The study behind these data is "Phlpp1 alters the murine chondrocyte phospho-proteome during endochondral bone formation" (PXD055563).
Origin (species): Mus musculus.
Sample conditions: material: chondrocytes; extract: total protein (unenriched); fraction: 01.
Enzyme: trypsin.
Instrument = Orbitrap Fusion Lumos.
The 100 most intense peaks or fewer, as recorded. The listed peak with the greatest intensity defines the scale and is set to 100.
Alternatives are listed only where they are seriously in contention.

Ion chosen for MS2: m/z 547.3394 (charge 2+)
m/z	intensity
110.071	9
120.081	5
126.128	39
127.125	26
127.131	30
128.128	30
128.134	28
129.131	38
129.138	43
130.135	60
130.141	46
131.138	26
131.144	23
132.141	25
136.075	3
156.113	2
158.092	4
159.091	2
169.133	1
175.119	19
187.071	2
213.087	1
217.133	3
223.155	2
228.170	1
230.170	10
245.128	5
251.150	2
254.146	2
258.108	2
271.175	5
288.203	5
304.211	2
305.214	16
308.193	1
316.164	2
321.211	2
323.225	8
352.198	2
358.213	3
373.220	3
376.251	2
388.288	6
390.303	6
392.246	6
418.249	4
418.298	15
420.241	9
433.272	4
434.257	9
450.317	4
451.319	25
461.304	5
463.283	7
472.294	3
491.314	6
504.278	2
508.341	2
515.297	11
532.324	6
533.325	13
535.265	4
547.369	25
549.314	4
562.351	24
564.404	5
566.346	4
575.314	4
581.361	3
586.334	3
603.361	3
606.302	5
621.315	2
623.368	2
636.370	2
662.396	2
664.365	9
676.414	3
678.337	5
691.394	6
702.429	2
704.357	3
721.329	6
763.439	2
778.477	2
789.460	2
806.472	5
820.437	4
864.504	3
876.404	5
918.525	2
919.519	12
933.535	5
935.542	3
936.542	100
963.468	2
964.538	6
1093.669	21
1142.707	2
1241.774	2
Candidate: [TMTpro]-SVAPFLR (probable, 95%)
Modifications: a TMTpro tag on the N-terminus
Precursor mass error: +2.4 ppm
Explained intensity: 56%
Backbone bonds with an ion: 5 of 6
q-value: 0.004
Fragment assignments: {"130.135": "reporter ion", "130.141": "reporter ion", "129.138": "reporter ion", "126.128": "reporter ion", "129.131": "reporter ion", "128.128": "reporter ion", "127.131": "reporter ion", "128.134": "reporter ion", "131.138": "reporter ion", "127.125": "reporter ion", "132.141": "reporter ion", "562.351": "b3", "131.144": "reporter ion", "1093.669": "parent", "175.119": "y1", "305.214": "intact tag", "515.297": "y4-NH3", "392.246": "b1", "491.314": "b2", "532.324": "y4", "271.175": "y2-NH3", "806.472": "b5", "288.203": "y2", "120.081": "immonium F", "158.092": "y1-NH3", "586.334": "y5-NH3", "603.361": "y5", "778.477": "a5", "702.429": "y6"}
Likely interfering peptide: [TMTpro]-DLMVGDEASELR, charge 3, m/z 546.95; its peaks: y4 504.278, b2 533.325, y5 575.314, b3 664.365, y6 704.357, b4 763.439, y8 876.404